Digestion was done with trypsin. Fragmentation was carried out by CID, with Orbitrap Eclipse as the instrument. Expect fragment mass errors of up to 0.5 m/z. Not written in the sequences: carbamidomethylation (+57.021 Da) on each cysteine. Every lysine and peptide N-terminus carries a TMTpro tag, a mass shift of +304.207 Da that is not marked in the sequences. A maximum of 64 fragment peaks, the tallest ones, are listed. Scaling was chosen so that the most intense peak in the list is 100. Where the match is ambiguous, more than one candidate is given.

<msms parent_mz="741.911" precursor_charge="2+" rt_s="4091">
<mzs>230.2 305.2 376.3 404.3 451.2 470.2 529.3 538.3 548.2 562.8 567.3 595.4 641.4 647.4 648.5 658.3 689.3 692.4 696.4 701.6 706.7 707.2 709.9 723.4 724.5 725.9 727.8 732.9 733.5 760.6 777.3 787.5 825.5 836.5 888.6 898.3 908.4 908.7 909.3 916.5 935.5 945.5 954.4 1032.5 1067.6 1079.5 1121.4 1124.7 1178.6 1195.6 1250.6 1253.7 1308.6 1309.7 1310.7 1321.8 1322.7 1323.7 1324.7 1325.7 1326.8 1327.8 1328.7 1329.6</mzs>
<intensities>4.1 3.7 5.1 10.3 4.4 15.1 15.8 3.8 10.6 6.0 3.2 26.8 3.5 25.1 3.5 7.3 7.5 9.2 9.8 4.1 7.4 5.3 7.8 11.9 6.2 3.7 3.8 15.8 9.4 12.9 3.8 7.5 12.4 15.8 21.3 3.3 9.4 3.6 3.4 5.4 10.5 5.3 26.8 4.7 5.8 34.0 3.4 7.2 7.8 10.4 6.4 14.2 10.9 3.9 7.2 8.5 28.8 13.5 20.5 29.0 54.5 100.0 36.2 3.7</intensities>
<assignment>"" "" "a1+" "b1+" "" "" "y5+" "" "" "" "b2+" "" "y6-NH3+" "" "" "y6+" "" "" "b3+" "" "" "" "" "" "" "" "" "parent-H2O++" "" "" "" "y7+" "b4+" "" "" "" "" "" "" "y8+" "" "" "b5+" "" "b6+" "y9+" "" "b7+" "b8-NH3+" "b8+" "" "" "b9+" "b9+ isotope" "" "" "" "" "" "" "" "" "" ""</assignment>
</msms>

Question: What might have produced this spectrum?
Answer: VYEEEIGALR
Match confidence: 0.99

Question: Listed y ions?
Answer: y5, y6, y7, y8 and y9.

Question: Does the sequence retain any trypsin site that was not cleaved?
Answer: Count: 0.